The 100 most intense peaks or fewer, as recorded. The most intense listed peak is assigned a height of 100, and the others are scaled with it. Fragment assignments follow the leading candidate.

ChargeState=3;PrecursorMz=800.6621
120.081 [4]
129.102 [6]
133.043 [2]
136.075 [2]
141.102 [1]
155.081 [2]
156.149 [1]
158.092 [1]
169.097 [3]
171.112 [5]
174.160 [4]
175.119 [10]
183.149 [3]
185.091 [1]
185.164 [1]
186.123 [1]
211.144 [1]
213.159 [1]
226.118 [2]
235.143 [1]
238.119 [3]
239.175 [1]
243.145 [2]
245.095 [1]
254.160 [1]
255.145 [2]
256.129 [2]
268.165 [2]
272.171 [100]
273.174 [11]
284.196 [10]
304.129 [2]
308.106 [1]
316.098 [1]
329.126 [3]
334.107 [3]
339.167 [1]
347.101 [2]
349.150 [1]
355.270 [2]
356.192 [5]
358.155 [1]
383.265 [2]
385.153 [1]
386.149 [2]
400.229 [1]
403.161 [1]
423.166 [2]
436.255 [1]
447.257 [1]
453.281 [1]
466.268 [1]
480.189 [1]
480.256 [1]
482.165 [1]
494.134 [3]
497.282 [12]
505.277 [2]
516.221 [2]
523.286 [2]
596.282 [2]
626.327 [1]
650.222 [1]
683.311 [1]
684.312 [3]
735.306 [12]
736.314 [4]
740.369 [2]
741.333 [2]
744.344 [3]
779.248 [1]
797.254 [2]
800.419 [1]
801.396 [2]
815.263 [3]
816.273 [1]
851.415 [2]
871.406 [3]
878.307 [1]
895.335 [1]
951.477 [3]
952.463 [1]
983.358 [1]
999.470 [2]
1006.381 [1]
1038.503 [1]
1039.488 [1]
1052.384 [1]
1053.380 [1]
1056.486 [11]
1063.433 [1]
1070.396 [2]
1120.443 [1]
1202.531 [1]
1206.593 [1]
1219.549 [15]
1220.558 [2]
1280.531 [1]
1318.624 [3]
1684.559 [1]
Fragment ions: imm(F) = 120.081, imm(C(cam)) = 133.043, internal-PA-CO = 141.102, internal-GP = 155.081, y1-NH3 = 158.092, internal-PA = 169.097, internal-LG = 171.112, y1 = 175.119, internal-PL-CO = 183.149, internal-SP = 185.091, internal-PL = 211.144, internal-GPA = 226.118, internal-PAS-H2O = 238.119, internal-M[+15.9949]P = 245.095, y2-H2O = 254.160, y2-NH3 = 255.145, internal-PAS = 256.129, internal-PLG = 268.165, y2 = 272.171, y2 iso1 = 273.174, b3-H2O = 304.129, internal-FC[+57.0215] = 308.106, internal-GEM[+15.9949]-H2O = 316.098, internal-PAC[+57.0215] = 329.126, internal-GEM[+15.9949] = 334.107, internal-C[+57.0215]GE = 347.101, internal-GPAC[+57.0215] = 386.149, internal-M[+15.9949]PAS = 403.161, y3 = 423.166, internal-PLGPA = 436.255, internal-PASPL = 466.268, y4 = 480.189, b4 = 482.165, internal-C[+57.0215]GEM[+15.9949] = 494.134, internal-PASPLG = 523.286, internal-PLGPAC[+57.0215] = 596.282, b6-H2O = 650.222, y7 = 735.306, y7 iso1 = 736.314, b7-H2O = 797.254, b7 = 815.263, b7 iso1 = 816.273, y8-NH3 = 878.307, y8 = 895.335, b9 = 983.358, b10-H2O = 1052.384, b10-H2O iso1 = 1053.380, y10 = 1063.433, b10 = 1070.396, y11 = 1120.443, b12 = 1280.531
Suggested sequence: SSFC[+57.0215]GEM[+15.9949]PASPLGPAC[+57.0215]PSAGC[+47.9847]PR (tentative, 40%); alternatively something else (tentative, 60%)

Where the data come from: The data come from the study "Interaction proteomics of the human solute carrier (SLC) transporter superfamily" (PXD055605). This sample is of Homo sapiens origin. The sample: strain: HEK 293 Jump In T-REx; material: cells; genotype: overexpression of strep-HA-tagged SLC15A3; treatment: doxycycline induction; dose: 1 µg/mL doxycycline; time: 24 h induction; medium: high-glucose DMEM with 10% FBS; extract: StrepTactin affinity purification. The protein sample was treated with trypsin for digestion. Instrument and fragmentation method: Q Exactive, HCD.